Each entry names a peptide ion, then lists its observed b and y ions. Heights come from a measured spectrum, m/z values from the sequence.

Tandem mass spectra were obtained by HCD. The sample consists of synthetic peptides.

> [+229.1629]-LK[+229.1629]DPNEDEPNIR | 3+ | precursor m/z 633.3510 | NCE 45
1) m=175.119 i=52 [y_1]
2) m=288.203 i=9 [y_2]
3) m=343.254 i=25 [b_1]
4) m=350.760 i=8 [b_2^2]
5) m=402.246 i=4 [y_3]
6) m=408.273 i=100 [b_3^2]
7) m=456.800 i=3 [b_4^2]
8) m=499.299 i=91 [y_4]
9) m=513.821 i=11 [b_5^2]
10) m=578.342 i=8 [b_6^2]
11) m=628.341 i=45 [y_5]
12) m=635.856 i=28 [b_7^2]
13) m=700.377 i=6 [b_8^2]
14) m=700.512 i=2 [b_2]
15) m=743.368 i=7 [y_6]
16) m=815.539 i=9 [b_3]
17) m=872.411 i=5 [y_7]
18) m=986.454 i=3 [y_8]
19) m=1083.506 i=46 [y_9]
20) m=1198.533 i=1 [y_10]

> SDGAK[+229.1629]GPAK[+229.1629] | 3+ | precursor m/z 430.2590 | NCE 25
1) m=203.066 i=24 [b_2]
2) m=260.088 i=28 [b_3]
3) m=272.686 i=58 [y_3^2]
4) m=301.197 i=31 [y_4^2]
5) m=331.125 i=10 [b_4]
6) m=344.695 i=12 [b_5^2]
7) m=373.206 i=8 [b_6^2]
8) m=376.276 i=38 [y_1]
9) m=421.732 i=2 [b_7^2]
10) m=447.313 i=40 [y_2]
11) m=479.826 i=100 [y_5^2]
12) m=515.345 i=11 [y_6^2]
13) m=543.855 i=37 [y_7^2]
14) m=544.366 i=75 [y_3]
15) m=601.387 i=79 [y_4]
16) m=688.383 i=21 [b_5]
17) m=745.404 i=18 [b_6]

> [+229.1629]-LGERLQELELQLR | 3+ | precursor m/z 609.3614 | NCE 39
1) m=175.119 i=50 [y_1]
2) m=288.203 i=8 [y_2]
3) m=343.213 i=14 [b_4^2]
4) m=343.254 i=12 [b_1]
5) m=399.755 i=2 [b_5^2]
6) m=400.276 i=8 [b_2]
7) m=416.262 i=8 [y_3]
8) m=463.785 i=6 [b_6^2]
9) m=528.306 i=29 [b_7^2]
10) m=529.346 i=38 [y_4]
11) m=584.848 i=18 [b_8^2]
12) m=649.383 i=100 [y_10^2]
13) m=658.388 i=26 [y_5]
14) m=705.911 i=25 [b_10^2]
15) m=713.904 i=2 [y_11^2]
16) m=742.415 i=13 [y_12^2]
17) m=769.941 i=21 [b_11^2]
18) m=771.472 i=32 [y_6]
19) m=798.503 i=3 [b_5]
20) m=900.515 i=26 [y_7]
21) m=1028.573 i=18 [y_8]
22) m=1055.605 i=3 [b_7]
23) m=1141.658 i=19 [y_9]
24) m=1168.689 i=3 [b_8]
25) m=1297.731 i=10 [b_9]
26) m=1410.815 i=4 [b_10]
27) m=1538.874 i=1 [b_11]

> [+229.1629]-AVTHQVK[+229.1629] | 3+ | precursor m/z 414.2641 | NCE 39
1) m=301.207 i=29 [b_1]
2) m=319.695 i=15 [b_4^2]
3) m=370.734 i=6 [y_4^2]
4) m=376.276 i=100 [y_1]
5) m=383.724 i=18 [b_5^2]
6) m=400.276 i=49 [b_2]
7) m=475.344 i=67 [y_2]
8) m=501.323 i=91 [b_3]
9) m=603.403 i=25 [y_3]
10) m=638.382 i=24 [b_4]

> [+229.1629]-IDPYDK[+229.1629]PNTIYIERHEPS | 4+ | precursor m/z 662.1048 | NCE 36
1) m=106.050 i=3 [y_1]
2) m=203.103 i=66 [y_2]
3) m=313.156 i=14 [y_5^2]
4) m=343.254 i=8 [b_1]
5) m=434.220 i=2 [y_7^2]
6) m=458.281 i=68 [b_2]
7) m=469.204 i=2 [y_4]
8) m=515.751 i=4 [y_8^2]
9) m=555.334 i=16 [b_3]
10) m=595.845 i=100 [b_6^2]
11) m=625.305 i=6 [y_5]
12) m=644.371 i=1 [b_7^2]
13) m=701.393 i=17 [b_8^2]
14) m=718.397 i=3 [b_4]
15) m=726.405 i=8 [b_14^3]
16) m=730.046 i=1 [y_16^3]
17) m=751.916 i=23 [b_9^2]
18) m=754.348 i=13 [y_6]
19) m=772.091 i=6 [b_15^3]
20) m=808.458 i=9 [b_10^2]
21) m=815.106 i=13 [b_16^3]
22) m=833.424 i=16 [b_5]
23) m=867.432 i=15 [y_7]
24) m=889.990 i=4 [b_11^2]
25) m=906.994 i=1 [y_13^2]
26) m=964.507 i=1 [y_14^2]
27) m=1011.053 i=1 [b_13^2]
28) m=1030.495 i=27 [y_8]
29) m=1143.579 i=3 [y_9]